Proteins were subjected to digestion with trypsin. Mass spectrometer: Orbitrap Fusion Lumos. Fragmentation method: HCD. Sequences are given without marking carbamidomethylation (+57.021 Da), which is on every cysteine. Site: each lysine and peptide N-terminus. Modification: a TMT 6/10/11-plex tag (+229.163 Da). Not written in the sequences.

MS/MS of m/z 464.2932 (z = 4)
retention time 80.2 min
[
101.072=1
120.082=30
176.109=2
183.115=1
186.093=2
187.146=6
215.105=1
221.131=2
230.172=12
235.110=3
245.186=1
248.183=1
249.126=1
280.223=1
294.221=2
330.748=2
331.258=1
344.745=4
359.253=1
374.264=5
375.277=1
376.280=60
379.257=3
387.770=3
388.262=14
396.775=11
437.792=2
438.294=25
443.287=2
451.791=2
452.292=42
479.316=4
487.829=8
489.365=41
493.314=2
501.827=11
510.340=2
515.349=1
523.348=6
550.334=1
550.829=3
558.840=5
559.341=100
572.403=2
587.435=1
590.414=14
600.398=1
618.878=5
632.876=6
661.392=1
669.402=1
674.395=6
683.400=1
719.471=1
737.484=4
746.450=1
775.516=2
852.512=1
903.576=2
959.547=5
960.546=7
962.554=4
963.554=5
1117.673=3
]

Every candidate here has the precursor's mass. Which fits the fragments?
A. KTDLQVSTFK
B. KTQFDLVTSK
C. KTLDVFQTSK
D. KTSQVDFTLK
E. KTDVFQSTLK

D.

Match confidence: 99%
Annotation:
101.07 Imm-Q
120.08 Imm-F
215.11 VD internal
221.13 FT-CO internal
230.17 tag ion
245.19 y(2)++
249.13 FT internal
294.22 b(1)++
344.75 b(2)++
359.25 y(1)-NH3
376.28 y(1)
379.26 b(3)-H2O++
388.26 b(3)++
443.29 b(4)-H2O++
452.29 b(4)++
489.37 y(2)
493.31 b(5)-NH3++
501.83 b(5)++
550.33 b(6)-H2O++
550.83 b(6)-NH3++
559.34 b(6)++
572.40 y(3)-H2O
587.44 b(1)
590.41 y(3)
632.88 b(7)++
674.40 b(8)-H2O++
683.40 b(8)++
719.47 y(4)-H2O
737.48 y(4)
775.52 b(3)
852.51 y(5)
903.58 b(4)
1117.67 b(6)